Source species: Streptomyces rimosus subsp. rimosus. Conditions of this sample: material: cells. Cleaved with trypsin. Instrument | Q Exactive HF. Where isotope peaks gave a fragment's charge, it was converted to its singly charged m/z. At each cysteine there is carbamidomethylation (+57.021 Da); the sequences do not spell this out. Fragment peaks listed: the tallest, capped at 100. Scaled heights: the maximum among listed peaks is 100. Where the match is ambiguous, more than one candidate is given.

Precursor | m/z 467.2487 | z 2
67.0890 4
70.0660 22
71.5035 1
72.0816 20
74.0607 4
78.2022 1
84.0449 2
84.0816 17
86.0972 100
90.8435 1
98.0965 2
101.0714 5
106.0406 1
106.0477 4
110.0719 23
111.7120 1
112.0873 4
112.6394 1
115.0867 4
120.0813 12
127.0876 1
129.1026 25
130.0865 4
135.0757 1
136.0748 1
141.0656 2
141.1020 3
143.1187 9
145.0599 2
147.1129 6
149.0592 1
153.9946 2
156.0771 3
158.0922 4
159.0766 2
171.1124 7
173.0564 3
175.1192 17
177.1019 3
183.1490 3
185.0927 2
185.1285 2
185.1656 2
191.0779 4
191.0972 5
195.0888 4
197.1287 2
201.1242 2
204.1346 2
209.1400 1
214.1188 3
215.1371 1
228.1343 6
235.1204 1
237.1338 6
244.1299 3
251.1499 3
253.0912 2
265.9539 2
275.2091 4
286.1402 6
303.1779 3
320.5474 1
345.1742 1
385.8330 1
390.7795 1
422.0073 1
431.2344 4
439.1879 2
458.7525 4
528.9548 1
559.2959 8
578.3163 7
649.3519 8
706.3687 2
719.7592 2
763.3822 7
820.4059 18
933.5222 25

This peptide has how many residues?
The peptide is 9 residues long.

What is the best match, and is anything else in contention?
* LGGFQQGAR (confidence 99%)

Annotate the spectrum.
Imm-L/I (86.10), y8 (820.41), y1 (175.12), Imm-F (120.08), a2 (143.12), y5 (559.30), b2 (171.11), y7 (763.38), b3 (228.13), Imm-Q (101.07), y4 (431.23), y1-NH3 (158.09), Imm-R-NH3 (112.09), y3 (303.18), y6 (706.37), Imm-Q-NH3 (84.04), y6-NH3++ (345.17)

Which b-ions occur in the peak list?
b2 and b3.

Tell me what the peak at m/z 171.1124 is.
What appears at m/z 171.1124 is b2, namely the first 2 residues (LG), charge 1+.